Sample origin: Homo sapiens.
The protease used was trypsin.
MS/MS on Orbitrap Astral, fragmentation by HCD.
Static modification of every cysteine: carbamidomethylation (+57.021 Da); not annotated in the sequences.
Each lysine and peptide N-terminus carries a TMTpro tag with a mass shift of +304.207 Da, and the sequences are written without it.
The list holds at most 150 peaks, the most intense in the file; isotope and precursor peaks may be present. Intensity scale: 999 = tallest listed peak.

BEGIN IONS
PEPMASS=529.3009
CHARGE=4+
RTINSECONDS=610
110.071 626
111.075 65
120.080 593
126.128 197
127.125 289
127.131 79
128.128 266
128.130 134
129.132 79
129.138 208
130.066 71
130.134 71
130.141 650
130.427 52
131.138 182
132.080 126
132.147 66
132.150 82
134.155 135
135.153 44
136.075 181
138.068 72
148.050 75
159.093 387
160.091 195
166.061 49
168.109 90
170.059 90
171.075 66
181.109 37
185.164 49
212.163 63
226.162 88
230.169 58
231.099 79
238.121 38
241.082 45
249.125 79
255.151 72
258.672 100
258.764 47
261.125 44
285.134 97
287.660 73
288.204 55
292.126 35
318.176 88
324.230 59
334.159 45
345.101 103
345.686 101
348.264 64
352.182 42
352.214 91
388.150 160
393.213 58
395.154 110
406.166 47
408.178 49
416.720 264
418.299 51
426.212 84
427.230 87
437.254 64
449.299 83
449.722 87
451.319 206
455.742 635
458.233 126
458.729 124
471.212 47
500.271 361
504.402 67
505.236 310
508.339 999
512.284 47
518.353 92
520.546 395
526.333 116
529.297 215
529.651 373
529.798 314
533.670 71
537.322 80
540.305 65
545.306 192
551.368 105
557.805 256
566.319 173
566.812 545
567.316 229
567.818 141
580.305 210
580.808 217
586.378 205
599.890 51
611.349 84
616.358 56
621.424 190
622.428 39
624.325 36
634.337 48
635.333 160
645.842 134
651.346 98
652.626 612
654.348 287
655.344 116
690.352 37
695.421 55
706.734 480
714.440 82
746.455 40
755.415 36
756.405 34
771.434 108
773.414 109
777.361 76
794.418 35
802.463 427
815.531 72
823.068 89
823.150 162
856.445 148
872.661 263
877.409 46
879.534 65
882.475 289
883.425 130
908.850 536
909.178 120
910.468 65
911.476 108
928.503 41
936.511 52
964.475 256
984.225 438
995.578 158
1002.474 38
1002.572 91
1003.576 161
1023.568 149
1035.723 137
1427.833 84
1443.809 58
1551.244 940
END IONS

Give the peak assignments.
451.319  y1
226.162  y1^2
508.339  y2
621.424  y3
773.414  b4
910.468  b5
455.742  b5^2
1023.568  b6
512.284  b6^2
580.808  b7^2
654.348  b8^2
755.415  b4-H2O
882.475  a5
529.297  precursor^4
471.212  HFW internal
110.071  H immonium
120.080  F immonium
136.075  Y immonium
159.093  W immonium
126.128  reporter ion
127.125  reporter ion
127.131  reporter ion
128.128  reporter ion
128.130  reporter ion
129.132  reporter ion
129.138  reporter ion
130.134  reporter ion
130.141  reporter ion
131.138  reporter ion
132.147  reporter ion
132.150  reporter ion
134.155  reporter ion
135.153  reporter ion
111.075  H immonium 13C
622.428  y3 13C

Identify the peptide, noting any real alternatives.
GFTYHLHFWLGK [99%]

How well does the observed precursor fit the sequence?
The computed m/z is 529.3012; the error is therefore -0.6 ppm.

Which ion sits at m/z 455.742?
For m/z 455.742, the assignment is b5^2: the first 5 residues (GFTYH), charge 2+.

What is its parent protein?
Scinderin (SCIN, Q9Y6U3), residues 57 to 68.